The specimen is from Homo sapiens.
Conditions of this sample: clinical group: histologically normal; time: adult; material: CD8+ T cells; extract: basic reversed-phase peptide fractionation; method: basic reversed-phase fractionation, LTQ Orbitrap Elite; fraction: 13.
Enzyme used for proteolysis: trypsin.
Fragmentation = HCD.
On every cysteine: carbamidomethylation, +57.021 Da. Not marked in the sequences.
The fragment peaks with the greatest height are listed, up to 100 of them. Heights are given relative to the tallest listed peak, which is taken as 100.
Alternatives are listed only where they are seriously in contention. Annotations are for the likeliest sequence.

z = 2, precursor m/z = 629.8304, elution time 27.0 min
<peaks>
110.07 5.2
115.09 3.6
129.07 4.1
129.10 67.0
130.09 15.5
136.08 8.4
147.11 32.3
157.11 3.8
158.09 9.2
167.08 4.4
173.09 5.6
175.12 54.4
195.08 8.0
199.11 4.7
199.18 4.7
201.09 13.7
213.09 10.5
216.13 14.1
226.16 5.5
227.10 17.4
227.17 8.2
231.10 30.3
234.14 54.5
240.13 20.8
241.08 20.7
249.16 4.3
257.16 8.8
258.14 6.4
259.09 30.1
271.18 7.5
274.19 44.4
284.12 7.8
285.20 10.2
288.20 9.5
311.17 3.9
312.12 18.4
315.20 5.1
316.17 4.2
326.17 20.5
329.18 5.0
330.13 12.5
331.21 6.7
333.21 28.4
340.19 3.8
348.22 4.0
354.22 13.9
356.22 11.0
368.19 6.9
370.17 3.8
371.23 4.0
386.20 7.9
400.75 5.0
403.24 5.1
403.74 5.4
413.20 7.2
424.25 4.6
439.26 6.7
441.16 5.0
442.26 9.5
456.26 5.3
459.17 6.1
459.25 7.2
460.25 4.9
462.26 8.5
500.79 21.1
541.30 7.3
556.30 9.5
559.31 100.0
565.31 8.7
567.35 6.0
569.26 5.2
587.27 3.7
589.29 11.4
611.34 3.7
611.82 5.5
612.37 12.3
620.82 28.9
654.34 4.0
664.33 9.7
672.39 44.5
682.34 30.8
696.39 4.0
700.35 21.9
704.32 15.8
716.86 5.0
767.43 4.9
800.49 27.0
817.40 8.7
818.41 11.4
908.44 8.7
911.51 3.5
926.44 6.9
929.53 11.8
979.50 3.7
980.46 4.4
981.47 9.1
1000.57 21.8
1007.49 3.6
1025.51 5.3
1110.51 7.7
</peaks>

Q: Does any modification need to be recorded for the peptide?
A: The answer is no.

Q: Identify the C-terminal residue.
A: The residue is lysine (K).

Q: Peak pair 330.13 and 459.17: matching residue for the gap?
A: Observed difference: 129.04. Matching residue: glutamate (E). Residue mass: 129.04.

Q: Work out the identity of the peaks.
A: y1 +K at 147.11; y2 +S at 234.14; y3 +V at 333.21; y4 +E at 462.26; y5 +P at 559.31; y6 +L at 672.39; y7 +K at 800.49; y7^2 at 400.75; y8 +E at 929.53; y9 +A at 1000.57; y9^2 at 500.79; y10^2 +E at 565.31; b2 +EE at 259.09; b3 +A at 330.13; b4 +E at 459.17; b5 +K at 587.27; b6 +L at 700.35; b8 +PE at 926.44; b9 +V at 1025.51; y1-H2O at 129.10; y1-NH3 at 130.09; y2-H2O at 216.13; y3-H2O at 315.20; y5-H2O at 541.30; y8-H2O at 911.51; y8-H2O^2 at 456.26; y10-H2O^2 at 556.30; b2-H2O at 241.08; b3-H2O at 312.12; b4-H2O at 441.16; b5-H2O at 569.26; b6-H2O at 682.34; b8-H2O at 908.44; a2 at 231.10; precursor-H2O^2 at 620.82; int(EA-CO) at 173.09; int(PE-CO) at 199.11; int(EA) at 201.09; int(PE) at 227.10; int(EK-H2O) at 240.13; int(EK) at 258.14; int(AEK-H2O) at 311.17; int(PEV) at 326.17; int(AEK) at 329.18; int(LPE) at 340.19; int(EKL) at 371.23; int(PEVS) at 413.20; int(LPEV) at 439.26; int(AEKL) at 442.26

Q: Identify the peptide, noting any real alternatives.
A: EEAEKLPEVSK
Chance of being right: 0.99